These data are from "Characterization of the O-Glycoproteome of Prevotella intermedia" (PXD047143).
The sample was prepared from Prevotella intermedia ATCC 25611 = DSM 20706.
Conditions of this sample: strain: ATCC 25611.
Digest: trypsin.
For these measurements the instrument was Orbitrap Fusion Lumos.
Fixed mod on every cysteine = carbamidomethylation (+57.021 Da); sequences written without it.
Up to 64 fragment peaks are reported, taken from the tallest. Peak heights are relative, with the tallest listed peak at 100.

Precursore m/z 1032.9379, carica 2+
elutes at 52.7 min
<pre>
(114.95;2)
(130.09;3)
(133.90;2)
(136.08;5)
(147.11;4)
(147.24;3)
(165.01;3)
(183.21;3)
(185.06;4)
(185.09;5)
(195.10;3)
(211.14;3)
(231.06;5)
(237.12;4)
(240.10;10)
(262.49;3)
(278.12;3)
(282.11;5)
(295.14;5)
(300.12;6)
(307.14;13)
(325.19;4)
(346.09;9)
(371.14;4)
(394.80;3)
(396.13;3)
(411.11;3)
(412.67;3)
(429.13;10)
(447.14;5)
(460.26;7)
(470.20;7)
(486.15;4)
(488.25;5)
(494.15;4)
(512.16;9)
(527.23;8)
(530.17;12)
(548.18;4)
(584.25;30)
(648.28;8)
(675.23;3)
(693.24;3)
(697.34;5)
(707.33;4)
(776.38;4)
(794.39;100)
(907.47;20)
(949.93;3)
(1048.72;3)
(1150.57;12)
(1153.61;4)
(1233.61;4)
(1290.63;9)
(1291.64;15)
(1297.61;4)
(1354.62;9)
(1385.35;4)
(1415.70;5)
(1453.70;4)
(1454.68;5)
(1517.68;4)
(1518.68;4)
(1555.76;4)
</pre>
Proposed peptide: N[Deamidated]DDTTYGM[Oxidation]GWLPLGGYCK
Confidence: 98%
PTMs: deamidation on N1 and oxidation on M8; Molecular formula: C90H129N21O31S2; Error: +0.4 ppm; Cleavages seen: 15 of 17; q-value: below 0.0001; Observed mass: 2063.861 Da; Order taken from the database: N1-D2, G9-W10
Annotation:
m/z 794.39: y7+
m/z 584.25: y5+
m/z 907.47: y8+
m/z 307.14: y2+
m/z 1150.57: y10+
m/z 530.17: b5-H2O+
m/z 429.13: b4-H2O+
m/z 346.09: b3+
m/z 1354.62: y12+
m/z 1290.63: y12-CH4SO+
m/z 648.28: internal PLGGYC
m/z 527.23: y4+
m/z 470.20: y3+
m/z 488.25: internal PLGGY
m/z 231.06: b2+
m/z 697.34: y6+
m/z 136.08: Y immonium
m/z 447.14: b4+
m/z 548.18: b5+
m/z 147.11: y1+
m/z 1233.61: y11-CH4SO+
m/z 1453.70: y13-CH4SO+
m/z 1297.61: y11+
m/z 325.19: internal PLGG
m/z 693.24: b6-H2O+
m/z 211.14: internal LP
m/z 278.12: internal GGY
m/z 130.09: y1-NH3+